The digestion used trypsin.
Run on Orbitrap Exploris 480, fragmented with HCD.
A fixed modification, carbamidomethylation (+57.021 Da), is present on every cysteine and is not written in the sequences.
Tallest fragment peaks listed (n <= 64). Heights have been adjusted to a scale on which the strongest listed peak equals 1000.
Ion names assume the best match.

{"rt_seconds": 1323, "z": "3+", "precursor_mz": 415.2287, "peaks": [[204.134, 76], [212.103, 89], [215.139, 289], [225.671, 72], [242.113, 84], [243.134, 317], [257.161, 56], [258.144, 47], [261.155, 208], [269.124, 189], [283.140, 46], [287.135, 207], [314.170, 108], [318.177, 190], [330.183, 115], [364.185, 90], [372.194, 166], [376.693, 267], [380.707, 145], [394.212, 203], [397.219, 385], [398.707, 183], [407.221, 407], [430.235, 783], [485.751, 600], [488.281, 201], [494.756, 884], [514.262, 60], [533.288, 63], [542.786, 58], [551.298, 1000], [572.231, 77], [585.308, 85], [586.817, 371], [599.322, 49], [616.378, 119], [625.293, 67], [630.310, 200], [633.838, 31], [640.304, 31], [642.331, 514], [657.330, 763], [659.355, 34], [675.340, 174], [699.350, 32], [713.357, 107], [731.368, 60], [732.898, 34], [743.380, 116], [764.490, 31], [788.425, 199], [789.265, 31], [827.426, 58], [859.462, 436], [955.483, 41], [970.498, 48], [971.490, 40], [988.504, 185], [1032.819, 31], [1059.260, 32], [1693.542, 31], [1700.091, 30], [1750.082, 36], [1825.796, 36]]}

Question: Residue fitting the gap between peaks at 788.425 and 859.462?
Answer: That is a gap of 71.037, so it matches alanine (A) (residue mass 71.037).

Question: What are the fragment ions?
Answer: 488.281 y5; 616.378 y6 +K; 788.425 y8 +GD; 859.462 y9 +A; 430.235 y9(2+); 988.504 y10 +E; 494.756 y10(2+); 551.298 y11(2+) +I; 586.817 y12(2+) +A; 827.426 b9; 257.161 y2-H2O; 258.144 y2-NH3; 970.498 y10-H2O; 485.751 y10-H2O(2+); 542.786 y11-NH3(2+); 215.139 internal IE-CO; 243.134 internal IE; 314.170 internal AIE

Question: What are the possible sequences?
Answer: AAIEAGDKAAAQK
Assignment confidence: near certain, 99%